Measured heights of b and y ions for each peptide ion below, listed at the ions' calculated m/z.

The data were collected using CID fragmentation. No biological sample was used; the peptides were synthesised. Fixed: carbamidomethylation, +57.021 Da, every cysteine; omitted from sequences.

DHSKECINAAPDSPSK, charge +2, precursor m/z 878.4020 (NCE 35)
253.093 4 b_2
331.198 5 y_3
340.125 3 b_3
418.230 23 y_4
468.220 1 b_4
533.257 2 y_5
580.274 3 y_11++
597.263 4 b_5
612.277 4 b_11++
630.309 50 y_6
701.346 15 y_7
708.843 7 y_13++
713.307 1 b_13++
752.359 25 y_14++
757.293 2 b_6
761.833 2 b_14++
772.384 5 y_8
805.349 2 b_15++
820.888 100 y_15++
870.377 15 b_7
886.427 10 y_9
984.420 3 b_8
999.511 4 y_10
1055.458 12 b_9
1126.495 42 b_10
1159.541 11 y_11
1223.547 5 b_11
1288.584 16 y_12
1338.574 18 b_12
1416.679 7 y_13
1425.606 6 b_13
1503.711 9 y_14

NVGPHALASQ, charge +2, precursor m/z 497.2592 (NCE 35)
147.076 11 y_1
214.119 27 b_2
234.108 26 y_2
271.140 4 b_3
305.146 10 y_3
368.193 3 b_4
380.709 4 b_8++
390.704 15 y_8++
418.230 8 y_4
424.225 16 b_9++
440.238 8 y_9++
489.267 92 y_5
505.252 3 b_5
576.289 7 b_6
626.326 3 y_6
689.373 26 b_7
723.378 12 y_7
760.410 49 b_8
780.400 100 y_8
847.442 63 b_9

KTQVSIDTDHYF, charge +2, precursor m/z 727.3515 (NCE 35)
230.150 5 b_2
329.150 14 y_2
358.208 3 b_3
437.237 11 b_8++
455.701 3 y_7++
457.277 8 b_4
466.208 14 y_3
494.751 3 b_9++
499.217 8 y_8++
544.309 8 b_5
563.280 95 b_10++
581.235 11 y_4
612.780 16 y_10++
644.812 100 b_11++
657.393 19 b_6
663.304 11 y_11++
682.283 41 y_5
772.420 38 b_7
797.310 24 y_6
873.468 5 b_8
910.394 14 y_7
988.495 65 b_9
997.426 43 y_8
1096.495 14 y_9
1125.553 38 b_10
1224.553 8 y_10
1325.601 27 y_11

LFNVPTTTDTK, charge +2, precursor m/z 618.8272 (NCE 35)
248.160 2 y_2
261.160 6 b_2
375.203 17 b_3
474.271 35 b_4
562.285 2 y_10++
666.330 1 y_6
763.383 100 y_7
862.452 8 y_8
976.495 27 y_9
989.494 3 b_9